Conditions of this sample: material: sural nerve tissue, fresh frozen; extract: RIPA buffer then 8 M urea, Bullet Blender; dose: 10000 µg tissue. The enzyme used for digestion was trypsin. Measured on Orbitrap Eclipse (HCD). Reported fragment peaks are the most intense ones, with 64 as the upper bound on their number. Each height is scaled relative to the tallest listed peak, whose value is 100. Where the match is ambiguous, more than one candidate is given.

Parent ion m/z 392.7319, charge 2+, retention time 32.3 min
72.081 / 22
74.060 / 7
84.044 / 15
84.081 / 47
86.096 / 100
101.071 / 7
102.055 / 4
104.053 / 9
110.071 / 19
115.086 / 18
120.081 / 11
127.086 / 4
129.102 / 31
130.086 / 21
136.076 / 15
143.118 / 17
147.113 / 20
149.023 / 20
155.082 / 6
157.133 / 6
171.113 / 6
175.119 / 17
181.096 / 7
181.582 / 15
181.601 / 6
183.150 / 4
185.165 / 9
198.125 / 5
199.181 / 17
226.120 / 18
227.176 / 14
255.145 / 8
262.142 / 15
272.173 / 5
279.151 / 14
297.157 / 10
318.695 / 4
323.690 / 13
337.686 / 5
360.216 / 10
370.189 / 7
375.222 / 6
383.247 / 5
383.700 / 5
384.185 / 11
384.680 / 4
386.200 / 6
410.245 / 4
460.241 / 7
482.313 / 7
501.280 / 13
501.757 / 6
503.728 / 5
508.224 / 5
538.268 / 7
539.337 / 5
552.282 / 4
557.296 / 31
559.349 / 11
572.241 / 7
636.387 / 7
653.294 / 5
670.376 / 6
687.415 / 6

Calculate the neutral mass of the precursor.
783.449 Da, calculated as (m/z − 1.00728) × 2.

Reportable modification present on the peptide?
No.

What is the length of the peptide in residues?
7 residues.

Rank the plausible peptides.
PQALLDK
Confidence: 98%

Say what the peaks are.
86.096 (imm(L/I)), 84.081 (imm(K-NH3)), 129.102 (y1-H2O), 130.086 (y1-NH3), 147.113 (y1), 226.120 (b2), 262.142 (y2), 84.044 (imm(Q-NH3)), 279.151 (b3-H2O), 559.349 (y5), 297.157 (b3), 101.071 (imm(Q)), 687.415 (y6), 670.376 (y6-NH3), 375.222 (y3), 198.125 (a2), 410.245 (b4)

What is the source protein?
Fermitin family homolog 2 (FERMT2, Q96AC1), residues 239 to 245.

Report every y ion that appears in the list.
y1, y2, y3, y5 and y6.

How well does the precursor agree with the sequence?
That is an error of +0.2 ppm, since the calculated m/z is 392.7318.